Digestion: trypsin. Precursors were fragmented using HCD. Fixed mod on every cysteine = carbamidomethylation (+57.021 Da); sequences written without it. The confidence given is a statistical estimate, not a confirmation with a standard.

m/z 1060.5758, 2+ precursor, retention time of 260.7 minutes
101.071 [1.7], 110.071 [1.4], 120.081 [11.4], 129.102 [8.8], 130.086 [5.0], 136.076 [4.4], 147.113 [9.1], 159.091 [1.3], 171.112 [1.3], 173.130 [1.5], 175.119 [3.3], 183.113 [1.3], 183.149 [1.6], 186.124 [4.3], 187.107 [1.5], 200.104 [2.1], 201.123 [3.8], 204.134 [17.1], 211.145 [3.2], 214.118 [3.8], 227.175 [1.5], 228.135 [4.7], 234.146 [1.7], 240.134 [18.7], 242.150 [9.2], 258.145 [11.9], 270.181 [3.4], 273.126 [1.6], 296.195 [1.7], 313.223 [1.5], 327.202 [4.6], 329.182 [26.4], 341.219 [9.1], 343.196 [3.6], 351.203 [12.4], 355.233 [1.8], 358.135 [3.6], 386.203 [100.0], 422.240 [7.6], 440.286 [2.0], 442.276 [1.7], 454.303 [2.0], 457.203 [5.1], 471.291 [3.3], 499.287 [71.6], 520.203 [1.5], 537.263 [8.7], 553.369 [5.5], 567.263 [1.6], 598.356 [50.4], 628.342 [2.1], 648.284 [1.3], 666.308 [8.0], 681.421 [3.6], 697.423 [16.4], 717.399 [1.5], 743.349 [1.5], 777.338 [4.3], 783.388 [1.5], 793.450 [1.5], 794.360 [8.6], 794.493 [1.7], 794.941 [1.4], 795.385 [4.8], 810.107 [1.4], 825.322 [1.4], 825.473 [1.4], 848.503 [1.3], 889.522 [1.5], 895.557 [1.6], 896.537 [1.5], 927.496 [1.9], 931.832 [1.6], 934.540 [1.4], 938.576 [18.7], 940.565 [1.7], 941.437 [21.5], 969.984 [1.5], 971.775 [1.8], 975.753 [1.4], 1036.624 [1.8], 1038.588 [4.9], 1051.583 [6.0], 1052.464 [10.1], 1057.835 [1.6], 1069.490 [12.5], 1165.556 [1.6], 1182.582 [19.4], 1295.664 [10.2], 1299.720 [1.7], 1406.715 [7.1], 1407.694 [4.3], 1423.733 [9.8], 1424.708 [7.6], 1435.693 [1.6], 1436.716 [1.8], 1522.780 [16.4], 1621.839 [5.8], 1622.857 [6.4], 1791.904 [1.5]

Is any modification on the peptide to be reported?
Yes, it bears carbamylation on the N-terminus.

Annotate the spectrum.
y1 +K 147.11 | y2 +G 204.13 | y3 +F 351.20 | y4 +A 422.24 | y5 +D 537.26 | y6 +E 666.31 | y7 +Q 794.36 | y8 +F 941.44 | y9 +Q 1069.49 | y10 +L 1182.58 | y11 +L 1295.66 | y12 +Q 1423.73 | y13 +V 1522.78 | b2 +[Carbamyl]-TL 258.15 | b3 +A 329.18 | b4 +G 386.20 | b5 +L 499.29 | b6 +V 598.36 | b7 +V 697.42 | y1-H2O 129.10 | y1-NH3 130.09 | y2-H2O 186.12 | y2-NH3 187.11 | y7-NH3 777.34 | y9-NH3 1052.46 | y10-NH3 1165.56 | b2-H2O 240.13 | a5 471.29 | int(GL) 171.11 | int(LL) 227.18 | int(VQ) 228.14 | int(QL) 242.15 | int(GLV) 270.18 | int(VVQ) 327.20 | int(VQL) 341.22 | int(QLL) 355.23 | int(LVVQ) 440.29 | int(VQLL) 454.30 | int(FQED) 520.20 | imm. Q 101.07 | imm. F 120.08

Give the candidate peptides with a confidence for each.
  [Carbamyl]-TLAGLVVQLLQFQEDAFGK | very high

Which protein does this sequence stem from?
SWI/SNF complex subunit SMARCC1 (SMARCC1, Q92922), residues 76 to 94.

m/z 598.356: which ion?
m/z 598.356 represents b6, namely the first 6 residues (TLAGLV), charge 1+.